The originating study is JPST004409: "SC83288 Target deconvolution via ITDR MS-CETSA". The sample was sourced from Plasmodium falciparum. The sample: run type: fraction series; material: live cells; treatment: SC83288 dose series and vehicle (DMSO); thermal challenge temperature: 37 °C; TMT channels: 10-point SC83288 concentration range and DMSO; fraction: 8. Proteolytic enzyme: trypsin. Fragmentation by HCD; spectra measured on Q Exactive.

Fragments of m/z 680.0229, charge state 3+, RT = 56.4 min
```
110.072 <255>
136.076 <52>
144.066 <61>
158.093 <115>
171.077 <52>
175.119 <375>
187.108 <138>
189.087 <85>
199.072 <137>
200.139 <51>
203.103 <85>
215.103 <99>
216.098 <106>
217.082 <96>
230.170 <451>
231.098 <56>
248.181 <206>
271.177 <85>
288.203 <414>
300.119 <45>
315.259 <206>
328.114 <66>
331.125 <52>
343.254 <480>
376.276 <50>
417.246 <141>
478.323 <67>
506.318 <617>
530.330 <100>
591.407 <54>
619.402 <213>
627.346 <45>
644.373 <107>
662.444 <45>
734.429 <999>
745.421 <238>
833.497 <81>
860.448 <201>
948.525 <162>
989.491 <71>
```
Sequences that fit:
1. (tmt)-IYIDVDTEDTNIELR - confident, 99%
PTMs: a TMT 6/10/11-plex tag on the N-terminus; Chemical formula: C86[13C]4H145N20[15N]O32; Calculated mass: 2037.0469 Da; Error: -0.0 ppm; Cleavages seen: 14 of 14; Protein: Serine-repeat antigen protein 5 (SERA5, Q9TY95); Organism: Plasmodium falciparum; Measured neutral mass: 2037.047 Da; Peptide ends: one end was not made by the enzyme; Order not shown by the fragments: none
Ions assigned: imm. Y 136.076 | y1-NH3 158.093 | y1 175.119 | int DV-CO 187.108 | int DT-CO 189.087 | int DT-H2O 199.072 | int TE-CO 203.103 | int DV 215.103 | int TN 216.098 | int DT 217.082 | intact tag 230.170 | int TE 231.098 | y2-NH3 271.177 | y2 288.203 | a1 315.259 | int DTN 331.125 | b1 343.254 | y3 417.246 | a2 478.323 | b2 506.318 | y4 530.330 | a3 591.407 | b3 619.402 | y5-NH3 627.346 | y5 644.373 | b4 734.429 | y6 745.421 | b5 833.497 | y7 860.448 | b6 948.525 | y8 989.491